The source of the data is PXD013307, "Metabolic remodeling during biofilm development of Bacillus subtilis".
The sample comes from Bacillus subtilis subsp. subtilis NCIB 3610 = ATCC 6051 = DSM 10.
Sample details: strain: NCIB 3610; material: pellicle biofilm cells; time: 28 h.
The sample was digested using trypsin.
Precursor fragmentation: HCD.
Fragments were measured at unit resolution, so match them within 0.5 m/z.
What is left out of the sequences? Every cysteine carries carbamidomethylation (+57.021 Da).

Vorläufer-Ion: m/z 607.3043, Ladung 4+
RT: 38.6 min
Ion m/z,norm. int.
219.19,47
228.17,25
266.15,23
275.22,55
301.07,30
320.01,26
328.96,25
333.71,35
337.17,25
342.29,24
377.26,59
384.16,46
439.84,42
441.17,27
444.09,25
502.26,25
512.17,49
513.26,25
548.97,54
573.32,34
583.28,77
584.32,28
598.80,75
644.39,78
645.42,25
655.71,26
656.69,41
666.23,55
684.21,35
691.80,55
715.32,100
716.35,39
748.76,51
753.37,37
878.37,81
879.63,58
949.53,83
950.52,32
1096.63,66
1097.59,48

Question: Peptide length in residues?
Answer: 23 residues in total.

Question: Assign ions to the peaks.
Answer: 275.22: y2 +KK, 502.26: y4 +QV, 573.32: y5 +A, 644.39: y6 +A, 715.32: y7 +A, 878.37: y8 +Y, 439.84: y8++, 949.53: y9 +A, 1096.63: y10 +F, 548.97: y10++, 598.80: y11++ +V, 655.71: y12++ +D, 691.80: y13++ +A, 748.76: y14++ +N, 384.16: b3 +FVH, 441.17: b4 +G, 512.17: b5 +A, 583.28: b6 +A, 684.21: b7 +T, 753.37: b8-H2O, 219.19: a2, 666.23: b13++ or b7-H2O, 584.32: b6 iso1, 645.42: y6 iso1, 716.35: y7 iso1, 950.52: y9 iso1, 1097.59: y10 iso1

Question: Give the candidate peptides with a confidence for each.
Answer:
* FVHGAATSCNADVFAYAAAQVKK	secure

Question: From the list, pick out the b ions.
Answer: b3, b4, b5, b6 and b7.

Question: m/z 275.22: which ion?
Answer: For m/z 275.22, the assignment is y2: the last 2 residues (KK), charge 1+.

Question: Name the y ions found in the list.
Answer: y2, y4, y5, y6, y7, y8, y9, y10, y11, y12, y13 and y14.

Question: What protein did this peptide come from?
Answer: Xylose isomerase (xylA, P0CI80), residues 156 to 178.